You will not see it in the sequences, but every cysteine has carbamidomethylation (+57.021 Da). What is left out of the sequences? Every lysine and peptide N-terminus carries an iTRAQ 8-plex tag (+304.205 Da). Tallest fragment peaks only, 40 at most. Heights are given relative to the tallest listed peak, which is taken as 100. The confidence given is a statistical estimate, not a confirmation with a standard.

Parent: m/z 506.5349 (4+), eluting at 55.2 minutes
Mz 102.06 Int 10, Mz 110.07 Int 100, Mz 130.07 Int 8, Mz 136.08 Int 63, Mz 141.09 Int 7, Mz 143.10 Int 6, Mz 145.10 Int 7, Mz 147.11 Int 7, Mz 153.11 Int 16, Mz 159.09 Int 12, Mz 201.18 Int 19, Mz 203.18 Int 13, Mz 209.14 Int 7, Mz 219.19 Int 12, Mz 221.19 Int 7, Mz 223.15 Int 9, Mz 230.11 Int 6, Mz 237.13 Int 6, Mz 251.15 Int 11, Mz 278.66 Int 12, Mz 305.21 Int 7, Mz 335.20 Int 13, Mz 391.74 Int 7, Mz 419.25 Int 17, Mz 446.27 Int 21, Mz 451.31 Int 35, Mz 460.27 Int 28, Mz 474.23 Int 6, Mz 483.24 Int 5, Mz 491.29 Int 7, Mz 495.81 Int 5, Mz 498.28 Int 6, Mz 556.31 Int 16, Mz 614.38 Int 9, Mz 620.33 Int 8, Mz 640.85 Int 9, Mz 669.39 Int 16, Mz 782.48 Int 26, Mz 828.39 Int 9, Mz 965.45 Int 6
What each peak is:
y1+ +K	451.31
y2+ +Y	614.38
b1+ +N	419.25
b2+ +H	556.31
b2++	278.66
b3+ +L	669.39
b3++	335.20
b4+ +L	782.48
b4++	391.74
b5++ +H	460.27
b8++ +VFD	640.85
internal-HV-CO	209.14
internal-HL-CO	223.15
internal-HV	237.13
internal-HL	251.15
imm E	102.06
imm H	110.07
imm Y	136.08
cleaved tag	305.21
Peptide: NHLLHVFDEYK - confident, 99%
Chemical formula: C80[13C]14H143N23[15N]2O24
Calculated mass: 2022.1148 Da
Mass error: -2.1 ppm
Organism: Homo sapiens
Residues the ladder does not order: V6-D8

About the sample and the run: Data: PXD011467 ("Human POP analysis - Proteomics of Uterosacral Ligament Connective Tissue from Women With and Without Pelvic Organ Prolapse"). Taxon: Homo sapiens. Sample conditions: material: uterosacral ligament connective tissue. The proteins had been digested by trypsin. MS instrument: Q Exactive.